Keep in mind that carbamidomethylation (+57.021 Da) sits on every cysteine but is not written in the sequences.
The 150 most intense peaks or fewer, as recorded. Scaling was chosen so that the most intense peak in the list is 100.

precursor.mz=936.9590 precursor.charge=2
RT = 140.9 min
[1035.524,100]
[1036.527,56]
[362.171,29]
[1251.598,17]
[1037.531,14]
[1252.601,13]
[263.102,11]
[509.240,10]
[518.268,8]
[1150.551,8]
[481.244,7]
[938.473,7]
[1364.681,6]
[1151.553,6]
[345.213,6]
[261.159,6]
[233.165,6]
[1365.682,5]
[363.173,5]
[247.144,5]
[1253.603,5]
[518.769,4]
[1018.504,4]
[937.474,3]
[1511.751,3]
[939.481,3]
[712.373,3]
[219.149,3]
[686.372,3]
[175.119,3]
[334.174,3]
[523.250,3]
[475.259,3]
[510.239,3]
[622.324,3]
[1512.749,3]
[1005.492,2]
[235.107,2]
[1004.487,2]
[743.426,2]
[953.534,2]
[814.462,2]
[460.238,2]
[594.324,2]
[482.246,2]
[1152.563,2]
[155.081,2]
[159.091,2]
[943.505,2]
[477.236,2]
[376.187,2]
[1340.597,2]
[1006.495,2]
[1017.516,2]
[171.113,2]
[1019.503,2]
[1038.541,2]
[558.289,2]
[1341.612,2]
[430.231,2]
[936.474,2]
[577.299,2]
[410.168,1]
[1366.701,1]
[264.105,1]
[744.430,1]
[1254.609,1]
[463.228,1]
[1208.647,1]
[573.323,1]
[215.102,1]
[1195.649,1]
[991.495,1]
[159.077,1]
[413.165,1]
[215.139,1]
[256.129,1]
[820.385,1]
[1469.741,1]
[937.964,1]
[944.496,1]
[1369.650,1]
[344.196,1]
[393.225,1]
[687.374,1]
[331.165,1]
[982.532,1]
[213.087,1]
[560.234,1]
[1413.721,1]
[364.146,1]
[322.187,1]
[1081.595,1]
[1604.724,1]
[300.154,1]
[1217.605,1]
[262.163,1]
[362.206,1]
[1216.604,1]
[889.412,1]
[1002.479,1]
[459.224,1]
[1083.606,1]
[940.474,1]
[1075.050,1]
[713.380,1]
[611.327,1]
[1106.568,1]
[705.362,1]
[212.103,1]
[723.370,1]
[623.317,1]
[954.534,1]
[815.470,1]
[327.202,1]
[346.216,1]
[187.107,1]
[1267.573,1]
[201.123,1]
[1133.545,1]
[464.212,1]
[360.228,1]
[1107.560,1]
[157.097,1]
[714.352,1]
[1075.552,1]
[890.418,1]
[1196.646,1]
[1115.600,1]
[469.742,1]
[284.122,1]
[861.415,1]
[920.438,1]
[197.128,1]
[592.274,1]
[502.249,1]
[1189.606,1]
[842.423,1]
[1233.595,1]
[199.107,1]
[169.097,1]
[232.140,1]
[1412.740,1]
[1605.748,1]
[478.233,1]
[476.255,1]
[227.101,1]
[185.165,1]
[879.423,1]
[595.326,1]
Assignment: FDVFITDPPETFAAFR - 99%
Modifications: none | Chemical formula: C90H125N19O25 | Monoisotopic mass: 1871.9094 Da | Share of listed intensity explained: 75% | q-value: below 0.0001 | Observed mass: 1871.903 Da | Stretches of unproven order: F1-D2, P9-E10, F12-A13
Explained peaks:
m/z 175.119: y1
m/z 322.187: y2
m/z 393.225: y3
m/z 611.327: y5
m/z 712.373: y6
m/z 469.742: y8++
m/z 1035.524: y9
m/z 518.268: y9++
m/z 1150.551: y10
m/z 1251.598: y11
m/z 1364.681: y12
m/z 1511.751: y13
m/z 263.102: b2
m/z 362.171: b3
m/z 509.240: b4
m/z 622.324: b5
m/z 723.370: b6
m/z 1017.516: y9-H2O
m/z 1018.504: y9-NH3
m/z 1233.595: y11-H2O
m/z 705.362: b6-H2O
m/z 820.385: b7-H2O
m/z 235.107: a2
m/z 334.174: a3
m/z 481.244: a4
m/z 594.324: a5
m/z 187.107: int(DV-CO)
m/z 197.128: int(IT-H2O)
m/z 199.107: int(PE-CO)
m/z 213.087: int(DP)
m/z 215.102: int(DV)
m/z 215.139: int(IT)
m/z 219.149: int(VF-CO)
m/z 227.101: int(PE)
m/z 233.165: int(FI-CO)
m/z 247.144: int(VF)
m/z 261.159: int(FI)
m/z 344.196: int(FIT-H2O)
m/z 360.228: int(VFI)
m/z 362.206: int(FIT)
m/z 477.236: int(FITD)
m/z 262.163: int(FI) M+1
m/z 264.105: b2 M+1
m/z 363.173: b3 M+1
m/z 482.246: a4 M+1
m/z 510.239: b4 M+1
m/z 518.769: y9++ M+1
m/z 595.326: a5 M+1
m/z 713.380: y6 M+1
m/z 1019.503: y9-NH3 M+1
m/z 1036.527: y9 M+1
m/z 1037.531: y9 M+2
m/z 1038.541: y9 M+3
m/z 1151.553: y10 M+1
m/z 1152.563: y10 M+2
m/z 1252.601: y11 M+1
m/z 1253.603: y11 M+2
m/z 1254.609: y11 M+3
m/z 1365.682: y12 M+1
m/z 1512.749: y13 M+1

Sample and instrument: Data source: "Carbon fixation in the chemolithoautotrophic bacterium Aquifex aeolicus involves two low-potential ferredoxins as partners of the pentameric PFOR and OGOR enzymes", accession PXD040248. Sample from Aquifex aeolicus. Proteolysis: trypsin. Instrument = Q Exactive; fragmentation = HCD.